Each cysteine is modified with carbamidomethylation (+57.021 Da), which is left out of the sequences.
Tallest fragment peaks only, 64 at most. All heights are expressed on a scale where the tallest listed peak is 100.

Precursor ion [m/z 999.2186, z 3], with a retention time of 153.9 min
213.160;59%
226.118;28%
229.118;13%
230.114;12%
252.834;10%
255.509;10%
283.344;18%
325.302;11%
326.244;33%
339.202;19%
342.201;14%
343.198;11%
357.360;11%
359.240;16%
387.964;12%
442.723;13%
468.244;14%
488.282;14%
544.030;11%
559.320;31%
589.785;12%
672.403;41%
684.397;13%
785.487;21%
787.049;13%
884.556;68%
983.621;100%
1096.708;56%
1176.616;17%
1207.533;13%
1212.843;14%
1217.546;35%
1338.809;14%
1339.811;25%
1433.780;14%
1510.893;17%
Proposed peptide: VILLDEPTTGLDSMTANQIVVLLAELAR
Estimated probability: 90%
Formula: C132H227N33O43S
Theoretical neutral mass: 2994.6311 Da
Error: +0.9 ppm
Share of listed intensity explained: 60%
Protein match: ATP-binding cassette sub-family G member 5 (abcg5, A0A8C4I6M4)
Position in protein: 226-253
Residues the ladder does not order: V1-I2, L4-M14, T15-A16, N17-Q18, L26-R28
Fragment annotation:
- y(9), 983.621
- y(8), 884.556
- b(2), 213.160
- y(10), 1096.708
- y(6), 672.403
- b(3), 326.244
- y(5), 559.320
- y(7), 785.487
- y(14), 1510.893
- y(3), 359.240
- y(4), 488.282
- y(12), 1338.809
- LLD internal, 342.201
- LD internal, 229.118

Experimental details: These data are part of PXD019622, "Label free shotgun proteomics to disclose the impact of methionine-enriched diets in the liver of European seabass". The biological material was derived from Dicentrarchus labrax. Sample conditions: material: liver; time: 85 days of feeding. Proteins were digested with trypsin. The instrument was Q Exactive.